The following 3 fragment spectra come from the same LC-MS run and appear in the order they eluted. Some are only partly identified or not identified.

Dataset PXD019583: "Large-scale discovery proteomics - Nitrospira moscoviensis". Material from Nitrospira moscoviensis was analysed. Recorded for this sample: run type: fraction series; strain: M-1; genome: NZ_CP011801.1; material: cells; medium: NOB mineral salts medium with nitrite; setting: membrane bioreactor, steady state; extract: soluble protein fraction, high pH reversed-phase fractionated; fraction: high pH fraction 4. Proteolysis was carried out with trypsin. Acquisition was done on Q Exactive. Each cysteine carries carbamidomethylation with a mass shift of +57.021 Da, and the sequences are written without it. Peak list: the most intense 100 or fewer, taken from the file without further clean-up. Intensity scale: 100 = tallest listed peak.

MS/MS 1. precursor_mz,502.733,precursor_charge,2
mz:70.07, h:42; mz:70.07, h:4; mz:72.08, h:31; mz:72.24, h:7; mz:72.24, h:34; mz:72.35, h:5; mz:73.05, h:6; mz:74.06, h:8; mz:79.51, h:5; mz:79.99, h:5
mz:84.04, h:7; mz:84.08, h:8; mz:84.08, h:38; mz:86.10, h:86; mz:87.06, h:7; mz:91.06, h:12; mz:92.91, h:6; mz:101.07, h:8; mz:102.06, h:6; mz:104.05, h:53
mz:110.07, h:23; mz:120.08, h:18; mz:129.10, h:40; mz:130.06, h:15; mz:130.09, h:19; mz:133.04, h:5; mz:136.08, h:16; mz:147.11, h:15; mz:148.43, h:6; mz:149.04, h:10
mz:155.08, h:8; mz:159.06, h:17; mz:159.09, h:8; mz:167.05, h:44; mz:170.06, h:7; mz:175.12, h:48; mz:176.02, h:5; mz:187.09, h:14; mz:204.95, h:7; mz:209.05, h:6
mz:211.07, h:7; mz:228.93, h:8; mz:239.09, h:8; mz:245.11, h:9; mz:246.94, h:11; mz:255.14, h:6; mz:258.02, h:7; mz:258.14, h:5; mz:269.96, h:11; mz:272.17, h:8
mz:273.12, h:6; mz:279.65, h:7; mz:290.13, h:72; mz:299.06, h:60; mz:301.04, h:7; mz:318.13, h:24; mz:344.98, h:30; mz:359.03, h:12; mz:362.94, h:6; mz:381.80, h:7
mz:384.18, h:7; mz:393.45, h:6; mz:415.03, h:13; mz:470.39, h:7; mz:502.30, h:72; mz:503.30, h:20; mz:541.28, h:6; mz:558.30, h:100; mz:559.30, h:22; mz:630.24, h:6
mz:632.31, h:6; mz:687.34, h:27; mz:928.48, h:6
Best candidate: MWEPSAQR
Estimated probability: 0.75
Other possibilities: none in contention
Precursor neutral mass: 1003.451 Da
Fragment matches: y1 = 175.12 | y5 = 558.30 | y5^2 = 279.65 | y6 = 687.34 | b2 = 318.13 | y5-17 = 541.28 | a2 = 290.13 | int. PSAQ = 384.18 | imm. P = 70.07 | imm. E-18 = 84.04 | imm. Q = 101.07 | imm. E = 102.06 | imm. M = 104.05 | imm. W = 159.09 | y5 isotope = 559.30

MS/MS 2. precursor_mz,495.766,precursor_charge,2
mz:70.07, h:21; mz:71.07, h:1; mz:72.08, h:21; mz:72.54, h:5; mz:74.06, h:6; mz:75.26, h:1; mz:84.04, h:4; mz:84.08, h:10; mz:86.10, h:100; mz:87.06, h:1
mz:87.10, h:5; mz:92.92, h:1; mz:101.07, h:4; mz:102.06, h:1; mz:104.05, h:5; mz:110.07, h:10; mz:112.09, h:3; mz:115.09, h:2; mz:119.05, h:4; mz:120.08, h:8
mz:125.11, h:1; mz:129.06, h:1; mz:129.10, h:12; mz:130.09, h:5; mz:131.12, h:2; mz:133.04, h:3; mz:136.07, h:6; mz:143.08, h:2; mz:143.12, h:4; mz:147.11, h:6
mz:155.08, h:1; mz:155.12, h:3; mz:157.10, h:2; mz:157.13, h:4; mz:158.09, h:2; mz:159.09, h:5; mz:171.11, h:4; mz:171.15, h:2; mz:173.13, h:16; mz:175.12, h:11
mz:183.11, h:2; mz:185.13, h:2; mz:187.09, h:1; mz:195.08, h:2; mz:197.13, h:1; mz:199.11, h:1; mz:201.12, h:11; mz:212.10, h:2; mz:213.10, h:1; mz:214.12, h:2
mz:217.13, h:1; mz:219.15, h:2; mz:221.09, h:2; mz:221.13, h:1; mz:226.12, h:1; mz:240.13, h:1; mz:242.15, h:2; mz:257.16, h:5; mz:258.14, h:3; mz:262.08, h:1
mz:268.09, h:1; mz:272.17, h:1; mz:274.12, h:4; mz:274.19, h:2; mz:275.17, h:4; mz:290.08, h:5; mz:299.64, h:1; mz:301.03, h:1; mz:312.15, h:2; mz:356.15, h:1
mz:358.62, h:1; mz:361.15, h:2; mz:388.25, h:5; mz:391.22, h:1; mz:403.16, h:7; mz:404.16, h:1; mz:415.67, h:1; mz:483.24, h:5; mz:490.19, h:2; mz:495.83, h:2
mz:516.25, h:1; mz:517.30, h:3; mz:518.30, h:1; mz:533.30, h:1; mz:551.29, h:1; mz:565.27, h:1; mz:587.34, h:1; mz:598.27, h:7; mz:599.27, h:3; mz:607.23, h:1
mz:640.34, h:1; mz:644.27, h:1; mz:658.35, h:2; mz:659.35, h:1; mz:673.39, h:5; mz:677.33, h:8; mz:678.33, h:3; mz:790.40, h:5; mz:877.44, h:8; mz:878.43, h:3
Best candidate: LSLCELQK
Estimated probability: 0.99
Other possibilities: none in contention
PTMs: only the fixed ones
Formula: C42H75N11O14S
Cleavages seen: 7 of 7
Source protein: Glutamyl-tRNA(Gln) amidotransferase subunit A (gatA, A0A0K2GG32)
Precursor neutral mass: 989.517 Da
Fragment matches: y1 = 147.11 | y2 = 275.17 | y3 = 388.25 | y4 = 517.30 | y5 = 677.33 | y6 = 790.40 | y7 = 877.44 | b2 = 201.12 | y1-18 = 129.10 | y1-17 = 130.09 | y2-18 = 257.16 | y2-17 = 258.14 | b2-18 = 183.11 | a2 = 173.13 | int. SLC = 361.15 | int. LCE = 403.16 | int. SLCE = 490.19 | imm. E-18 = 84.04 | imm. K-17 = 84.08 | imm. L/I = 86.10 | imm. Q = 101.07 | imm. E = 102.06 | imm. C(cam) = 133.04 | imm. L/I isotope = 87.10 | int. LCE isotope = 404.16 | y4 isotope = 518.30 | y5 isotope = 678.33

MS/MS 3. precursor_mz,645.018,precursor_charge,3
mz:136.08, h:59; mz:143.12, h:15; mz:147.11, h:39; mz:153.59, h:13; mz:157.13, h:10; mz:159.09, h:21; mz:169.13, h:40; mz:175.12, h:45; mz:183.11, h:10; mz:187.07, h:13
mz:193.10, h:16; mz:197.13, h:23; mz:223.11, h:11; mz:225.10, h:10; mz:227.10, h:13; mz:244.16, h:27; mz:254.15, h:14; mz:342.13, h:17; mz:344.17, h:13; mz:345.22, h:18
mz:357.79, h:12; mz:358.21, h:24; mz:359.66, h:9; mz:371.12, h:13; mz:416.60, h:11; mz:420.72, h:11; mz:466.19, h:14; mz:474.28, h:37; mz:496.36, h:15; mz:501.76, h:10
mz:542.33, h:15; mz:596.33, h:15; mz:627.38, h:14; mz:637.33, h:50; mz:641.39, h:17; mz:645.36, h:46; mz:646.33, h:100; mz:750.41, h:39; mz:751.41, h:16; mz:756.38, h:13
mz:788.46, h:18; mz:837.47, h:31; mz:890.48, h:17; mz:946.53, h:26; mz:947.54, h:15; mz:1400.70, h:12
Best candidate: FPEDKIKEPVIYEIGR
Estimated probability: 0.90
Other possibilities: none in contention
PTMs: none
Formula: C90H141N21O26
Cleavages seen: 5 of 15
Source protein: NIL domain-containing protein (NITMOv2_2401, A0A0K2GCX8)
Precursor neutral mass: 1932.032 Da
Fragment matches: y1 = 175.12 | y3 = 345.22 | y5 = 637.33 | y6 = 750.41 | y8 = 946.53 | b7-18^2 = 420.72 | int. PED = 342.13 | imm. Y = 136.08